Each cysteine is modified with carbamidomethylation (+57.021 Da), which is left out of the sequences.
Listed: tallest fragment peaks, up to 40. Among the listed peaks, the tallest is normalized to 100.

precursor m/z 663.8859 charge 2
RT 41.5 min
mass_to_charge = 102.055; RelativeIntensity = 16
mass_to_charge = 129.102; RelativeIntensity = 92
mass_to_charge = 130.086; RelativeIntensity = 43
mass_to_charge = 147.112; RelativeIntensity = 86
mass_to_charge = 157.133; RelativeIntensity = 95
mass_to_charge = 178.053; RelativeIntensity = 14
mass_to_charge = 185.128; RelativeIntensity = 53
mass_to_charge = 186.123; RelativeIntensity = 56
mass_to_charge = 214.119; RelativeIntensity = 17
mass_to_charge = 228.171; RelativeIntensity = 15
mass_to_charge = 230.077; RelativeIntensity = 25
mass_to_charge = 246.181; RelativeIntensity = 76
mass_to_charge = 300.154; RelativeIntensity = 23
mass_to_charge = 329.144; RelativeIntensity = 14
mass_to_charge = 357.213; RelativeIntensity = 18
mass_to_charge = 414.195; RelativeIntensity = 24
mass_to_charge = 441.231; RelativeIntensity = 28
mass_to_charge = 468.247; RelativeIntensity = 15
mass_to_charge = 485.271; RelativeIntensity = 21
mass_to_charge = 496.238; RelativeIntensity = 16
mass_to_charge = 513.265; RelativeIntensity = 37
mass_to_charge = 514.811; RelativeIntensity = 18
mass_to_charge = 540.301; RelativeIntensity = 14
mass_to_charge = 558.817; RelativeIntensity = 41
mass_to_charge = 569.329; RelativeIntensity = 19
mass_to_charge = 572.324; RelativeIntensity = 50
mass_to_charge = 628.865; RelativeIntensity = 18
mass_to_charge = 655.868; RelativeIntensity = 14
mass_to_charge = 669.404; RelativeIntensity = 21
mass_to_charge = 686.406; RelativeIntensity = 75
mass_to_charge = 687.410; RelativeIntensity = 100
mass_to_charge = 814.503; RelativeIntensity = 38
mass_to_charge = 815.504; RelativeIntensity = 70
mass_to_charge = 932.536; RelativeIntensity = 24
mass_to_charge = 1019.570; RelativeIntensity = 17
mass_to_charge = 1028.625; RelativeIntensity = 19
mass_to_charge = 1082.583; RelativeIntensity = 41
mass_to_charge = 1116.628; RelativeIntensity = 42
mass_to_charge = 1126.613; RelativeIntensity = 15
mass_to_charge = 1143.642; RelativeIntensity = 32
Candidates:
1) ALDNVKPTIEVK: 0.99
Molecular formula: C59H103N15O19
Calculated monoisotopic mass: 1325.7555 Da
Share of listed intensity explained: 64%
Measured neutral mass: 1325.757 Da
Explained peaks:
mass_to_charge = 102.055; RelativeIntensity = 16; ion = E immonium
mass_to_charge = 129.102; RelativeIntensity = 92; ion = y1-H2O
mass_to_charge = 130.086; RelativeIntensity = 43; ion = y1-NH3
mass_to_charge = 147.112; RelativeIntensity = 86; ion = y1
mass_to_charge = 157.133; RelativeIntensity = 95; ion = a2
mass_to_charge = 178.053; RelativeIntensity = 14; ion = n/a
mass_to_charge = 185.128; RelativeIntensity = 53; ion = b2
mass_to_charge = 186.123; RelativeIntensity = 56; ion = internal-NV-CO
mass_to_charge = 214.119; RelativeIntensity = 17; ion = internal-NV
mass_to_charge = 228.171; RelativeIntensity = 15; ion = y2-H2O
mass_to_charge = 230.077; RelativeIntensity = 25; ion = internal-DN
mass_to_charge = 246.181; RelativeIntensity = 76; ion = y2
mass_to_charge = 300.154; RelativeIntensity = 23; ion = b3
mass_to_charge = 329.144; RelativeIntensity = 14; ion = internal-DNV
mass_to_charge = 357.213; RelativeIntensity = 18; ion = y3-H2O
mass_to_charge = 414.195; RelativeIntensity = 24; ion = b4
mass_to_charge = 441.231; RelativeIntensity = 28; ion = internal-PTIE
mass_to_charge = 468.247; RelativeIntensity = 15; ion = n/a
mass_to_charge = 485.271; RelativeIntensity = 21; ion = a5
mass_to_charge = 496.238; RelativeIntensity = 16; ion = b5-NH3
mass_to_charge = 513.265; RelativeIntensity = 37; ion = b5
mass_to_charge = 514.811; RelativeIntensity = 18; ion = n/a
mass_to_charge = 540.301; RelativeIntensity = 14; ion = internal-PTIEV
mass_to_charge = 558.817; RelativeIntensity = 41; ion = n/a
mass_to_charge = 569.329; RelativeIntensity = 19; ion = n/a
mass_to_charge = 572.324; RelativeIntensity = 50; ion = y5-NH3
mass_to_charge = 628.865; RelativeIntensity = 18; ion = n/a
mass_to_charge = 655.868; RelativeIntensity = 14; ion = n/a
mass_to_charge = 669.404; RelativeIntensity = 21; ion = n/a
mass_to_charge = 686.406; RelativeIntensity = 75; ion = y6
mass_to_charge = 687.410; RelativeIntensity = 100; ion = n/a
mass_to_charge = 814.503; RelativeIntensity = 38; ion = y7
mass_to_charge = 815.504; RelativeIntensity = 70; ion = n/a
mass_to_charge = 932.536; RelativeIntensity = 24; ion = n/a
mass_to_charge = 1019.570; RelativeIntensity = 17; ion = n/a
mass_to_charge = 1028.625; RelativeIntensity = 19; ion = n/a
mass_to_charge = 1082.583; RelativeIntensity = 41; ion = n/a
mass_to_charge = 1116.628; RelativeIntensity = 42; ion = n/a
mass_to_charge = 1126.613; RelativeIntensity = 15; ion = n/a
mass_to_charge = 1143.642; RelativeIntensity = 32; ion = n/a

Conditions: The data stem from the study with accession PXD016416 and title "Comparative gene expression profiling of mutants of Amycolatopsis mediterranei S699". Sampled organism(s): Amycolatopsis mediterranei S699. Sample details: material: cells. Digestion protease: trypsin. Acquisition instrument: Q Exactive.